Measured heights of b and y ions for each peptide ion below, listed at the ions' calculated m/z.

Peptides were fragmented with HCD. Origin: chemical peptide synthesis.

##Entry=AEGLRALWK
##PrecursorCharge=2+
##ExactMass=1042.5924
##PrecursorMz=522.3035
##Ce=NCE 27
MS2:
(147.113,88.0) y_1
(201.087,35.0) b_2
(258.108,8.0) b_3
(333.192,54.0) y_2
(356.211,2.0) b_7(2+)
(371.193,2.0) b_4
(393.753,2.0) y_6(2+)
(422.264,93.0) y_7(2+)
(446.276,5.0) y_3
(449.251,13.0) b_8(2+)
(486.785,31.0) y_8(2+)
(517.313,7.0) y_4
(527.294,9.0) b_5
(598.331,7.0) b_6
(673.414,9.0) y_5
(711.415,89.0) b_7
(786.498,2.0) y_6
(843.520,43.0) y_7
(897.494,100.0) b_8
(972.562,3.0) y_8

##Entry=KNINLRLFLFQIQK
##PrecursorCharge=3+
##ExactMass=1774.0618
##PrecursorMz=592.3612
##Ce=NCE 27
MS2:
(147.113,20.0) y_1
(694.414,30.0) b_11(2+)
(710.427,10.0) y_11(2+)
(750.956,20.0) b_12(2+)
(766.969,30.0) y_12(2+)
(823.991,100.0) y_13(2+)

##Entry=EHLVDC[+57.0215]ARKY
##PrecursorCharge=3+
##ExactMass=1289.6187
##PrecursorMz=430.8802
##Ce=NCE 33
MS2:
(182.081,84.9) y_1
(267.109,100.0) b_2
(310.176,17.0) y_2
(349.176,34.0) y_5(2+)
(380.193,71.7) b_3
(466.277,18.9) y_3
(479.261,18.9) b_4
(537.314,39.6) y_4
(594.288,26.4) b_5
(697.345,45.3) y_5
(812.372,69.8) y_6
(911.440,30.2) y_7

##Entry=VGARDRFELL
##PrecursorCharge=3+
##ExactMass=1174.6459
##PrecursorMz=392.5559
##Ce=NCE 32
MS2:
(132.102,18.0) y_1
(157.097,2.0) b_2
(245.186,2.0) y_2
(328.185,12.0) b_6(2+)
(401.720,6.0) b_7(2+)
(466.241,100.0) b_8(2+)
(474.767,1.0) y_7(2+)
(499.262,3.0) b_5
(510.285,3.0) y_8(2+)
(522.783,6.0) b_9(2+)
(538.796,57.0) y_9(2+)
(677.398,2.0) y_5
(931.474,2.0) b_8

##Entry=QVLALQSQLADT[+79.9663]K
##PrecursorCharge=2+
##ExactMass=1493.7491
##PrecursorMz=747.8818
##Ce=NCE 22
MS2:
(228.134,60.0) b_2
(328.127,12.0) y_2
(341.218,47.0) b_3
(412.255,31.0) b_4
(443.154,24.0) y_3
(514.191,46.0) y_4
(525.340,34.0) b_5
(542.258,41.0) y_9(2+)
(627.275,29.0) y_5
(634.318,48.0) y_11(2+)
(842.366,100.0) y_7
(970.424,49.0) y_8
(1083.508,90.0) y_9
(1154.545,81.0) y_10
(1267.629,100.0) y_11

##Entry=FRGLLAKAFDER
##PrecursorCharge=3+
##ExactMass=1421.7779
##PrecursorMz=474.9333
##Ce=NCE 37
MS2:
(175.119,24.0) y_1
(304.162,100.0) y_2
(361.198,6.0) b_3
(383.198,4.0) y_6(2+)
(419.188,12.0) y_3
(429.271,18.0) b_8(2+)
(474.282,30.0) b_4
(566.257,31.0) y_4
(587.366,34.0) b_5
(637.294,64.0) y_5
(658.404,36.0) b_6
(765.389,10.0) y_6
(786.498,8.0) b_7
(836.426,6.0) y_7

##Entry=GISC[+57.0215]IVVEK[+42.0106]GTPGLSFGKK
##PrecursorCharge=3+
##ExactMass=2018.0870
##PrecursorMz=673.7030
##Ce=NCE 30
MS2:
(147.113,10.0) y_1
(171.113,54.0) b_2
(258.145,14.0) b_3
(275.208,4.0) y_2
(332.229,10.0) y_3
(417.248,33.0) y_8(2+)
(418.175,8.0) b_4
(467.771,5.0) y_9(2+)
(479.298,8.0) y_4
(496.282,2.0) y_10(2+)
(566.330,16.0) y_5
(581.335,22.0) y_11(2+)
(630.328,7.0) b_6
(645.856,19.0) y_12(2+)
(679.414,5.0) y_6
(695.390,44.0) y_13(2+)
(729.396,2.0) b_7
(736.435,22.0) y_7
(744.925,63.0) y_14(2+)
(801.467,45.0) y_15(2+)
(833.488,100.0) y_8
(858.439,8.0) b_8
(881.482,19.0) y_16(2+)
(924.998,77.0) y_17(2+)
(934.536,11.0) y_9
(991.557,52.0) y_10
(1161.663,18.0) y_11
(1290.705,22.0) y_12
(1389.774,18.0) y_13
(1488.842,5.0) y_14

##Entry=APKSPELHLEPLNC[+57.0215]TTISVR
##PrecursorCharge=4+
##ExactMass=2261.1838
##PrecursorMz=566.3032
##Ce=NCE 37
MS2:
(169.097,12.0) b_2
(175.119,26.0) y_1
(274.187,6.0) y_2
(297.192,13.0) b_3
(325.187,16.0) b_9(3+)
(361.219,58.0) y_3
(384.224,14.0) b_4
(400.552,2.0) b_11(3+)
(430.735,14.0) b_8(2+)
(474.303,58.0) y_4
(487.277,8.0) b_9(2+)
(551.798,49.0) b_10(2+)
(575.351,100.0) y_5
(600.325,35.0) b_11(2+)
(610.320,5.0) b_6
(656.867,20.0) b_12(2+)
(676.399,38.0) y_6
(713.888,12.0) b_13(2+)
(723.404,7.0) b_7
(793.903,3.0) b_14(2+)
(836.429,11.0) y_7
(860.462,7.0) b_8
(950.472,3.0) y_8
(973.547,5.0) b_9
(1044.543,2.0) b_19(2+)
(1102.589,14.0) b_10
(1199.642,2.0) b_11

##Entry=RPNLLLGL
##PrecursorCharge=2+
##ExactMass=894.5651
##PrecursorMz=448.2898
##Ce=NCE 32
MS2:
(132.102,46.0) y_1
(189.123,69.0) y_2
(241.148,1.0) b_4(2+)
(254.161,3.0) b_2
(297.690,3.0) b_5(2+)
(302.207,6.0) y_3
(354.232,2.0) b_6(2+)
(368.204,11.0) b_3
(382.742,1.0) b_7(2+)
(481.288,58.0) b_4
(594.372,100.0) b_5
(707.456,70.0) b_6
(764.478,45.0) b_7

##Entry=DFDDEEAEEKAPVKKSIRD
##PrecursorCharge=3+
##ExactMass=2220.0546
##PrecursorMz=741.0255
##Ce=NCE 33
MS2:
(263.103,80.0) b_2
(290.146,5.0) y_2
(309.682,1.0) y_5(2+)
(373.730,10.0) y_6(2+)
(378.130,34.0) b_3
(403.230,6.0) y_3
(423.264,1.0) y_7(2+)
(471.790,33.0) y_8(2+)
(490.262,37.0) y_4
(493.157,18.0) b_4
(507.309,19.0) y_9(2+)
(571.356,21.0) y_10(2+)
(618.357,37.0) y_5
(622.199,8.0) b_5
(635.878,29.0) y_11(2+)
(700.399,29.0) y_12(2+)
(735.917,71.0) y_13(2+)
(746.452,27.0) y_6
(751.242,3.0) b_6
(800.439,54.0) y_14(2+)
(822.279,2.0) b_7
(845.520,7.0) y_7
(864.960,42.0) y_15(2+)
(922.473,65.0) y_16(2+)
(942.573,93.0) y_8
(951.321,1.0) b_8
(979.987,100.0) y_17(2+)
(1013.610,43.0) y_9
(1141.705,13.0) y_10
(1270.748,8.0) y_11
(1279.496,3.0) b_11
(1399.790,4.0) y_12
(1470.828,2.0) y_13

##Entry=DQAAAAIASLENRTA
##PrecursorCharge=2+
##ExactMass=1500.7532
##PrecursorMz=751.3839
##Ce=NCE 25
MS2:
(191.103,3.0) y_2
(244.093,45.0) b_2
(315.130,54.0) b_3
(347.204,5.0) y_3
(386.167,40.0) b_4
(457.204,37.0) b_5
(461.247,17.0) y_4
(528.241,61.0) b_6
(590.289,27.0) y_5
(629.841,1.0) y_13(2+)
(641.325,31.0) b_7
(656.336,3.0) b_13(2+)
(693.870,1.0) y_14(2+)
(703.373,18.0) y_6
(712.362,19.0) b_8
(790.405,61.0) y_7
(799.394,6.0) b_9
(861.442,100.0) y_8
(912.479,2.0) b_10
(974.527,56.0) y_9
(1041.521,2.0) b_11
(1045.564,52.0) y_10
(1116.601,40.0) y_11
(1187.638,19.0) y_12
(1258.675,15.0) y_13
(1311.665,2.0) b_13

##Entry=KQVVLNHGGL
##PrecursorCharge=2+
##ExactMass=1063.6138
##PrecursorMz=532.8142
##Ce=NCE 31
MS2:
(132.102,8.5) y_1
(246.145,6.1) y_3
(257.161,14.6) b_2
(356.229,25.6) b_3
(383.204,46.3) y_4
(410.245,32.9) b_7(2+)
(438.756,48.8) b_8(2+)
(455.298,19.5) b_4
(467.267,34.2) b_9(2+)
(497.247,41.5) y_5
(568.382,9.8) b_5
(610.331,50.0) y_6
(682.425,17.1) b_6
(709.399,59.8) y_7
(808.468,100.0) y_8
(819.484,14.6) b_7
(936.526,43.9) y_9

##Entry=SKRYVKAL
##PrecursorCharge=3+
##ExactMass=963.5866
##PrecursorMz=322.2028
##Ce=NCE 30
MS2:
(132.102,100.0) y_1
(186.621,9.0) b_3(2+)
(203.139,39.0) y_2
(216.134,10.0) b_2
(317.687,12.0) b_5(2+)
(331.234,21.0) y_3
(372.235,34.0) b_3
(375.237,39.0) y_6(2+)
(381.735,83.0) b_6(2+)
(417.253,48.0) b_7(2+)
(430.302,4.0) y_4
(439.285,37.0) y_7(2+)
(535.299,33.0) b_4
(634.367,71.0) b_5
(762.462,12.0) b_6

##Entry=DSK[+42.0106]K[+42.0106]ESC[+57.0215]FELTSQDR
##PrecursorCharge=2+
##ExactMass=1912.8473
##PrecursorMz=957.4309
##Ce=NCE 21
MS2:
(175.119,13.0) y_1
(373.172,34.0) b_3
(418.204,12.0) y_3
(505.237,100.0) y_4
(543.277,42.0) b_4
(606.284,83.0) y_5
(672.320,56.0) b_5
(719.368,45.0) y_6
(759.352,11.0) b_6
(848.411,45.0) y_7
(856.401,69.0) y_13(2+)
(899.917,13.0) y_14(2+)
(919.383,12.0) b_7
(995.479,34.0) y_8
(1066.451,15.0) b_8
(1155.510,39.0) y_9
(1195.494,32.0) b_9
(1242.542,92.0) y_10
(1308.578,32.0) b_10
(1371.584,71.0) y_11
(1409.625,34.0) b_11
(1541.690,43.0) y_12